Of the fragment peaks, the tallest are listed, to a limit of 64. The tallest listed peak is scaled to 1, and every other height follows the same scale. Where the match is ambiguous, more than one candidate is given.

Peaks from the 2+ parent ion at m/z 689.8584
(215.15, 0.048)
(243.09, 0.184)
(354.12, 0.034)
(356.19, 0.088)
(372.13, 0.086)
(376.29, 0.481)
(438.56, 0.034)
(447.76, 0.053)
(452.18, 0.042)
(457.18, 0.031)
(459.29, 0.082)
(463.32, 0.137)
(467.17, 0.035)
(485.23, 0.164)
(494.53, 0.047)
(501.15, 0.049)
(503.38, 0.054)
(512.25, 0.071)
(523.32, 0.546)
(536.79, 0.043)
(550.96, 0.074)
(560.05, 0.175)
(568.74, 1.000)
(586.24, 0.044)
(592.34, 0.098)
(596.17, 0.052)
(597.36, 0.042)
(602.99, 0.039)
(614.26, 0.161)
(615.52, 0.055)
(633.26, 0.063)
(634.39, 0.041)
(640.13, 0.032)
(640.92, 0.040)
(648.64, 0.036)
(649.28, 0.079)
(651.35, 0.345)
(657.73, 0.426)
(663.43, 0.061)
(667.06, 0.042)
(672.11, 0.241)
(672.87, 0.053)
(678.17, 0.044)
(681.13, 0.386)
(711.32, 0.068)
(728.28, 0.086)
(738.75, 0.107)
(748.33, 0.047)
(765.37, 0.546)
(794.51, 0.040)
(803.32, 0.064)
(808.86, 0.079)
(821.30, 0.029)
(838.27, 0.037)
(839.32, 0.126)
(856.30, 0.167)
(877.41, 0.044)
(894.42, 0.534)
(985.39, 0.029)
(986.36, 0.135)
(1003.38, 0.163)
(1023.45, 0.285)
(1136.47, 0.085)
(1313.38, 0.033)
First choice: LELEENQM(ox)K(tmt) (confident, 99%)
Chemical formula: C55[13C]4H100N13[15N]O21S
Cleavages seen: 7 of 8
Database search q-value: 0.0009
From protein: ATP-binding cassette sub-family F member 2 (ABCF2, Q9UG63)
Residues: 318-326
Measured neutral mass: 1377.702 Da
Peaks accounted for:
376.29	y1
523.32	y2
651.35	y3
765.37	y4
894.42	y5
447.76	y5²⁺
1023.45	y6
512.25	y6²⁺
1136.47	y7
568.74	y7²⁺
243.09	b2
356.19	b3
485.23	b4
614.26	b5
728.28	b6
856.30	b7
1003.38	b8
748.33	y4-NH3
877.41	y5-NH3
467.17	b4-H2O
596.17	b5-H2O
711.32	b6-NH3
838.27	b7-H2O
839.32	b7-NH3
985.39	b8-H2O
986.36	b8-NH3
215.15	a2
586.24	a5
681.13	precursor-H2O²⁺

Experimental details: Sample organism: Homo sapiens. Sample details: run type: fraction series; strain: Jurkat; material: cells; health: T-cell acute lymphoblastic leukemia cell line; time: 4 hours; tmt channels: vehicle (DMSO) x3, ALV1 1 µM, ALV2 1 µM; fraction: 2. Protein digestion was performed with trypsin. The peptide ions were fragmented by CID; the mass spectrometer was Orbitrap Fusion Lumos. The fragment scans are low resolution (about ±0.5 m/z).